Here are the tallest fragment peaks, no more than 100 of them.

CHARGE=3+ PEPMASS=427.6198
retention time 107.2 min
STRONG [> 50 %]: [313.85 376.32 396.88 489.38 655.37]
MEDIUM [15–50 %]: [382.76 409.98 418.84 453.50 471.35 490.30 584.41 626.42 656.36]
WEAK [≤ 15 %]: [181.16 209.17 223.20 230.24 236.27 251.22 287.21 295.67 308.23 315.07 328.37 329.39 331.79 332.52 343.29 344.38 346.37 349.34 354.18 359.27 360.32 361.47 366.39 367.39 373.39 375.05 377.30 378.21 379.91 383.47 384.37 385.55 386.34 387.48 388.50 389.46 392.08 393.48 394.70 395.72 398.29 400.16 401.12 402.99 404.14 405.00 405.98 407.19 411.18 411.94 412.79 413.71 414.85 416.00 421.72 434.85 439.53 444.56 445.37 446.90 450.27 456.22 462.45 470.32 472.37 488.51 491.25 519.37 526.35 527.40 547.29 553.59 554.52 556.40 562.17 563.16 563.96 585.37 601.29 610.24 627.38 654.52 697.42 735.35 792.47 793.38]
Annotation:
* 313.85 = y6^3+ or y3^2+
* 343.29 = b1
* 349.34 = y4^2+
* 376.32 = y1
* 377.30 = y1 iso1
* 396.88 = b5^2+
* 453.50 = b6^2+
* 471.35 = b2
* 489.38 = y2
* 490.30 = y2 iso1
* 556.40 = a3
* 584.41 = b3
* 585.37 = b3 iso1
* 626.42 = y3
* 627.38 = y3 iso1
* 655.37 = b4
* 656.36 = b4 iso1
* 697.42 = y4
* 792.47 = b5
* 793.38 = b5 iso1
First choice: [TMT6plex]-LQLAHLK[TMT6plex], probability 65%; or [TMT6plex]-LQIAHLK[TMT6plex], probability 15%; or [TMT6plex]-IQLAHLK[TMT6plex], probability 15%
Mass alone cannot separate the I and L versions.

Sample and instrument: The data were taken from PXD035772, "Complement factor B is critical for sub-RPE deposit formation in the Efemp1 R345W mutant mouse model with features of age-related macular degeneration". Derived from Mus musculus. Proteins were proteolysed with trypsin. Instrument and fragmentation method: Orbitrap Fusion Lumos, CID. Low-resolution MS/MS; allow 0.5 m/z on fragment masses.